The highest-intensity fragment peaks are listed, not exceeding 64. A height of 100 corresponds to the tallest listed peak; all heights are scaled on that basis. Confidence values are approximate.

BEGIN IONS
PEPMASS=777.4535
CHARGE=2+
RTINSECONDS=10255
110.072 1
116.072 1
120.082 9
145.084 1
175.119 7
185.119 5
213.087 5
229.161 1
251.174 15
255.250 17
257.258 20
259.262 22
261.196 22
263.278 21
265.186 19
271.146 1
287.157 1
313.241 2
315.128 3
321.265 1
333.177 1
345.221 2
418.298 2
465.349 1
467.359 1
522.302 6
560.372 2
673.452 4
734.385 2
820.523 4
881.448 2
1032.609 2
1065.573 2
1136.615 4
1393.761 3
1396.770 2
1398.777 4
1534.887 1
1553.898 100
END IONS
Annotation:
175.119: y1
522.302: y4
734.385: y6
881.448: y7
1065.573: y9
1136.615: y10
418.298: b1
560.372: b3
673.452: b4
820.523: b5
1032.609: b7
1553.898: precursor
120.082: imm. F
Peptide candidates:
- (tmtpro)-LAALFPDLFSR - fairly confident, 90%
Mods: a TMTpro tag on the N-terminus
Elemental formula: C68[13C]7H117N15[15N]2O18
Cleavages seen: 7 of 10
Measured neutral mass: 1552.892 Da
Residues whose order the peaks leave open: P6-D7, L8-S10

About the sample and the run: Taxon: Cricetulus griseus. The sample: run type: fraction series; strain: CHO-K1 GS; material: cells; extract: tryptic peptides, high pH reversed-phase fraction; fraction: fraction 4. Enzymatic digestion was performed using trypsin. Instrument = timsTOF Pro.